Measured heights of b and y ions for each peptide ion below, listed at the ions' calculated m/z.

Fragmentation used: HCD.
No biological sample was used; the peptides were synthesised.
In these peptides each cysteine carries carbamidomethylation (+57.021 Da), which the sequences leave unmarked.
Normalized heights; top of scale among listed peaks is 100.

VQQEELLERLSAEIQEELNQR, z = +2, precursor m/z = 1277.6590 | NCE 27
175.12	34	y1
303.18	10	y2
417.22	10	y3
485.24	7	b4
530.30	50	y4
659.35	60	y5
727.36	15	b6
788.39	15	y6
793.42	100	y13++
916.45	17	y7
969.49	14	b8
971.02	69	y16++
1029.53	67	y8
1035.54	73	y17++
1100.07	10	y18++
1125.59	16	b9
1158.57	14	y9
1164.10	10	y19++
1229.61	19	y10
1238.67	22	b10
1316.64	24	y11
1325.71	10	b11
1525.79	36	b13
1585.83	14	y13
1638.87	14	b14
1895.97	22	b16

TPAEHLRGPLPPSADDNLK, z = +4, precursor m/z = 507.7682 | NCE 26
147.11	2	y1
199.11	1	b2
260.20	1	y2
270.14	1	b3
338.17	1	y6++
358.20	6	b10+++
374.24	1	y3
390.55	4	b11+++
430.21	3	y8++
431.73	1	b8++
478.74	11	y9++
480.26	3	b9++
489.27	4	y4
498.28	2	y14+++
536.80	100	b10++
585.32	6	b11++
604.29	8	y5
610.65	1	y17+++
643.01	1	y18+++
675.33	10	y6
677.37	3	b13++
762.36	14	y7
805.43	1	b7
815.44	1	y15++
859.42	19	y8
1072.59	1	b10

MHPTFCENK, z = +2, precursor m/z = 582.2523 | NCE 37
147.11	15	y1
261.16	7	y2
269.11	100	b2
390.20	3	y3
448.20	3	y7++
550.23	13	y4
697.30	11	y5
798.35	8	y6
895.40	43	y7

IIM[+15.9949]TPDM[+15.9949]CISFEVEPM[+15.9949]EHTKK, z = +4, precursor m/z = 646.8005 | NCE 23
147.11	2	y1
227.18	7	b2
275.21	1	y2
374.21	5	b3
395.20	1	y6++
443.73	4	y7++
464.23	4	y11+++
475.26	8	b4
493.24	4	y12+++
508.25	3	y8++
530.93	3	y13+++
557.78	10	y9++
584.28	4	y14+++
622.30	16	y10++
633.29	4	y15+++
687.34	6	b6
695.84	25	y11++
703.98	5	y17+++
737.66	3	y18+++
739.35	100	y12++
786.68	3	y19+++
795.90	15	y13++
834.37	6	b7
875.91	10	y14++
886.45	4	y7
994.40	8	b8
1015.49	2	y8
1055.47	2	y17++
1107.49	3	b9

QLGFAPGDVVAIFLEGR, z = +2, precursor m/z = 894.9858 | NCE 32
175.12	13	y1
232.14	9	y2
242.15	16	b2
299.17	9	b3
446.24	8	b4
474.27	2	y4
517.28	11	b5
621.34	16	y5
636.85	5	y12++
672.37	7	y13++
734.42	8	y6
805.46	15	y7
904.53	12	y8
1003.59	10	y9
1118.62	3	y10
1175.64	8	y11
1272.69	100	y12
1343.73	21	y13
1490.80	3	y14
1547.82	13	y15

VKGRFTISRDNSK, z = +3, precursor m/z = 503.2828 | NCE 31
147.11	20	y1
228.17	3	b2
234.14	5	y2
345.21	3	b6++
348.19	9	y3
353.68	1	y6++
401.75	2	b7++
410.22	2	y7++
441.29	1	b4
523.32	1	b9++
534.28	2	y9++
580.83	21	b10++
619.32	1	y5
637.85	14	b11++
640.84	100	y11++
681.37	18	b12++
689.41	3	b6
704.89	97	y12++
706.35	8	y6
819.43	5	y7

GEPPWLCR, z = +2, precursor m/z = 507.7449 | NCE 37
175.12	6	y1
187.07	8	b2
317.66	1	y4++
335.15	6	y2
366.19	73	y5++
414.71	58	y6++
448.23	24	y3
634.31	43	y4
731.37	100	y5
828.42	29	y6

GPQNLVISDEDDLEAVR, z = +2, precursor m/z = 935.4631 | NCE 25
155.08	4	b2
175.12	12	y1
274.19	5	y2
283.14	11	b3
345.22	13	y3
397.18	16	b4
474.27	7	y4
510.27	44	b5
587.35	10	y5
609.34	43	b6
702.38	7	y6
722.42	30	b7
809.45	6	b8
817.41	7	y7
858.43	2	y15++
906.95	3	y16++
924.48	3	b9
946.45	12	y8
1053.52	1	b10
1061.47	20	y9
1148.51	94	y10
1168.55	1	b11
1261.59	100	y11
1283.57	2	b12
1360.66	56	y12
1396.66	1	b13
1473.74	10	y13
1525.70	1	b14
1587.79	10	y14
1596.74	1	b15
1695.81	2	b16
1715.84	1	y15

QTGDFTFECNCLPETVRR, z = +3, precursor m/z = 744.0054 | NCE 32
175.12	18	y1
230.11	7	b2
266.17	6	y4++
379.22	19	y6++
435.76	2	y7++
531.34	3	y4
572.80	9	y9++
652.81	38	y10++
717.33	50	y11++
757.43	14	y6
790.87	100	y12++
841.39	94	y13++
870.52	2	y7
914.93	73	y14++
972.44	16	y15++
1000.95	88	y16++
1051.48	28	y17++